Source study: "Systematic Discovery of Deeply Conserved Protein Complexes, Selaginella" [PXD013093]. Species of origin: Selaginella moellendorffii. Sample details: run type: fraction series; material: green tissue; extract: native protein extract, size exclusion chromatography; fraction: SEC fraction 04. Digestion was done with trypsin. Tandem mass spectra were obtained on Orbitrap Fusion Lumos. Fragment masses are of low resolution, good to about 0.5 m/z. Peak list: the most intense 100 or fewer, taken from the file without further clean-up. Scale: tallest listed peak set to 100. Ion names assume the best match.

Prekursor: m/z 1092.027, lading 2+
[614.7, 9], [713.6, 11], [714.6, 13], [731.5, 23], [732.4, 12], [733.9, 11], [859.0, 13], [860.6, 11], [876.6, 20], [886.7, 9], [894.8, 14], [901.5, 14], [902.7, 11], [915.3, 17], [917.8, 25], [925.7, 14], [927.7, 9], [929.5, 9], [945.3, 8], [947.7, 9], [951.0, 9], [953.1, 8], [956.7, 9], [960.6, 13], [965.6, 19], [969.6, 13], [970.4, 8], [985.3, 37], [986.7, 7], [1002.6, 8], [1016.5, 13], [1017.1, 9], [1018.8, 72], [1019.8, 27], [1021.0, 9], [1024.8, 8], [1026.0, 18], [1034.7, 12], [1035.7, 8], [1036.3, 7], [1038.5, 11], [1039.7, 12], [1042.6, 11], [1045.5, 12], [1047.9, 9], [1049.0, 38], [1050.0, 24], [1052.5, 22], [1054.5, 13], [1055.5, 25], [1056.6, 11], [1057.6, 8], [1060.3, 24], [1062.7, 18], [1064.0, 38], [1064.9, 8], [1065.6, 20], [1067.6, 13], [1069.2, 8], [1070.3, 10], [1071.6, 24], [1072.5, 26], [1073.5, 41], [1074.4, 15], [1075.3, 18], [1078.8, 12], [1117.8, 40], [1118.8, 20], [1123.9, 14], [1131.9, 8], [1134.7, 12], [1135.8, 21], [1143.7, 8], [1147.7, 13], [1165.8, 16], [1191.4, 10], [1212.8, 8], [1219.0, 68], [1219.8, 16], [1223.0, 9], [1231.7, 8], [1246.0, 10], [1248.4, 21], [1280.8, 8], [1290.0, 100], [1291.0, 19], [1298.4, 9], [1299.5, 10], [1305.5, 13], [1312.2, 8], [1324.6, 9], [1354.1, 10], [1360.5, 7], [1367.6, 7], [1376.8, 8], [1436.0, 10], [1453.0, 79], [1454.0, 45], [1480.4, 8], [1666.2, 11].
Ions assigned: 713.6 [b7-H2O], 714.6 [b7-NH3], 731.5 [b7], 732.4 [b7 13C], 860.6 [y8], 876.6 [b8-H2O], 917.8 [y9], 965.6 [b9], 985.3 [y19^2], 1018.8 [y10], 1019.8 [y10 13C], 1117.8 [y11], 1118.8 [y11 13C], 1147.7 [b11-H2O], 1165.8 [b11], 1219.0 [y12], 1219.8 [y12 13C], 1290.0 [y13], 1291.0 [y13 13C], 1453.0 [y14], 1454.0 [y14 13C], 1666.2 [y16]
Call: VDTN[+0.9840]SNVYATVTGNEVSQGVK [55%]; or VDTNSN[+0.9840]VYATVTGNEVSQGVK [40%]
The doubt is over which residue is modified.
Organism: Selaginella moellendorffii